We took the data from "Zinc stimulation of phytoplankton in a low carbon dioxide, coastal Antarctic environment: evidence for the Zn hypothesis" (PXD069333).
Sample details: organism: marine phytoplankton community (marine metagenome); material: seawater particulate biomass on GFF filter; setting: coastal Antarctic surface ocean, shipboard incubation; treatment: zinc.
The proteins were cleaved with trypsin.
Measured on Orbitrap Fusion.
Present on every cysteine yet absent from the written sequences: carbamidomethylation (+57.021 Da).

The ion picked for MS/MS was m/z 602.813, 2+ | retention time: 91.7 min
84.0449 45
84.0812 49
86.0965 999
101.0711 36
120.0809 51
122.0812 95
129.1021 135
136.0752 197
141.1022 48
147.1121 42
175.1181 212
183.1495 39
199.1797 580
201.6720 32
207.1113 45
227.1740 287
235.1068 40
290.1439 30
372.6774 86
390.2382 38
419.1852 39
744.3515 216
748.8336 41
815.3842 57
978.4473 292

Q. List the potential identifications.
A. LIYAPIDEDR (confident)

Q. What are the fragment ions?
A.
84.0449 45 immonium E-H2O
84.0812 49 n/a
86.0965 999 immonium L/I
101.0711 36 n/a
120.0809 51 n/a
122.0812 95 n/a
129.1021 135 n/a
136.0752 197 immonium Y
141.1022 48 n/a
147.1121 42 n/a
175.1181 212 y1
183.1495 39 n/a
199.1797 580 a2
201.6720 32 n/a
207.1113 45 internal YA-CO
227.1740 287 b2
235.1068 40 internal YA
290.1439 30 y2
372.6774 86 y6++
390.2382 38 b3
419.1852 39 y3
744.3515 216 y6
748.8336 41 n/a
815.3842 57 y7
978.4473 292 y8

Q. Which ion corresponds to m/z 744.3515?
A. At m/z 744.3515 the ion is y6, which denotes the last 6 residues (PIDEDR), charge 1+.

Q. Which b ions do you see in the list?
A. b2 and b3.

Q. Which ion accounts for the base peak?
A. m/z 86.0965 represents immonium L/I, namely the immonium ion of leucine or isoleucine.

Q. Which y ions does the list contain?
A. y1, y2, y3, y6, y7 and y8.